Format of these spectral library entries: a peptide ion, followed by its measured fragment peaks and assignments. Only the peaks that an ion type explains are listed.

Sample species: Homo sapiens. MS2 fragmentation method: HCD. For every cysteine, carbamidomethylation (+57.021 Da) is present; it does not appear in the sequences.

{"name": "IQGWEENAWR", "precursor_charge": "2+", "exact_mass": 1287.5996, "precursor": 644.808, "masses": [159.093, 175.120, 186.088, 214.156, 225.124, 242.150, 244.109, 299.171, 361.199, 372.169, 432.237, 546.280, 579.261, 579.764, 588.269, 588.770, 657.314, 675.323, 804.364, 990.443, 1030.454, 1047.468, 1158.494, 1175.522], "heights": [6, 7, 3, 1, 10, 23, 2, 9, 3, 1, 4, 11, 18, 19, 2, 3, 2, 16, 27, 13, 2, 100, 11, 2], "assignment": ["immonium W", "y1", "int. QG", "a2", "b2-NH3", "b2", "int. GW", "b3", "y2", "int. QGW", "y3", "y4", "y9-H2O^2", "y9-H2O^2 M+1", "y9^2", "y9^2 M+1", "y5-H2O", "y5", "y6", "y7", "y8-NH3", "y8", "y9-NH3", "y9"]}
Match probability: 0.99